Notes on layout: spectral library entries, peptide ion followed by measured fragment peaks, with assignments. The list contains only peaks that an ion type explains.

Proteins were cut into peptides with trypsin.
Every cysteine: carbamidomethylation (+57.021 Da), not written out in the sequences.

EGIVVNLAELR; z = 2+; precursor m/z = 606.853
• 86.094 → 7499 [immonium L/I],
• 169.057 → 1910 [b2-18],
• 175.112 → 3029 [y1],
• 187.070 → 1948 [b2],
• 200.137 → 1082 [int(NL-28)],
• 228.130 → 3691 [int(NL)],
• 271.176 → 1083 [y2-17],
• 272.153 → 1299 [a3],
• 288.199 → 4558 [y2],
• 299.166 → 1948 [int(NLA)],
• 300.157 → 2597 [b3],
• 313.183 → 932 [int(VVN)],
• 314.175 → 1299 [int(LAE)],
• 381.209 → 1082 [b4-18],
• 417.236 → 1082 [y3],
• 488.282 → 1949 [y4],
• 601.363 → 1948 [y5],
• 698.385 → 1299 [y6-17],
• 715.411 → 8764 [y6],
• 814.495 → 9999 [y7],
• 913.553 → 5327 [y8]
Assignment confidence: confident, 99%

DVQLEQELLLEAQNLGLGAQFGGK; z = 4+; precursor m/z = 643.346
• 86.094 → 9999 [immonium L/I],
• 101.069 → 2663 [immonium Q],
• 129.102 → 2282 [y1-18],
• 187.104 → 7319 [a2],
• 204.128 → 2663 [y2],
• 215.099 → 1902 [b2],
• 261.154 → 2304 [y3],
• 343.171 → 3423 [b3],
• 353.178 → 1902 [int(QLE-18)],
• 371.195 → 3938 [int(QLE)],
• 408.221 → 4567 [y4],
• 427.229 → 1799 [int(AQNL)],
• 500.230 → 2408 [int(LEQE)],
• 519.268 → 3803 [y5-17],
• 536.294 → 1141 [y5],
• 585.293 → 1163 [b5],
• 607.327 → 1902 [y6],
• 664.343 → 9130 [y7],
• 777.437 → 1902 [y8],
• 834.456 → 2373 [y9],
• 842.386 → 2663 [b7]
Assignment confidence: confident, 99%

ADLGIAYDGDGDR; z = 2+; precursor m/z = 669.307
• 86.095 → 7714 [immonium L/I],
• 175.115 → 3217 [y1],
• 187.069 → 3332 [b2],
• 286.138 → 3332 [int(DLG)],
• 330.138 → 1904 [y3-17],
• 339.166 → 1904 [b4-18],
• 347.172 → 9047 [y3],
• 357.184 → 3808 [b4],
• 519.210 → 5742 [y5],
• 617.247 → 952 [y6-17],
• 797.330 → 4284 [y7],
• 868.346 → 9999 [y8],
• 981.446 → 1428 [y9],
• 1038.478 → 2856 [y10]
Assignment confidence: confident, 99%

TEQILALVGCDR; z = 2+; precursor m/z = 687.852
• 84.045 → 2931 [immonium E-18],
• 86.096 → 9999 [immonium L/I],
• 175.115 → 7623 [y1],
• 231.106 → 4691 [b2],
• 273.123 → 3517 [y2-17],
• 359.157 → 4103 [b3],
• 450.190 → 2197 [y3],
• 472.237 → 2190 [b4],
• 507.198 → 3552 [y4],
• 606.285 → 2931 [y5],
• 719.354 → 4691 [y6],
• 790.391 → 2347 [y7],
• 903.480 → 8205 [y8],
• 1016.569 → 1759 [y9]
Assignment confidence: fairly confident, 90%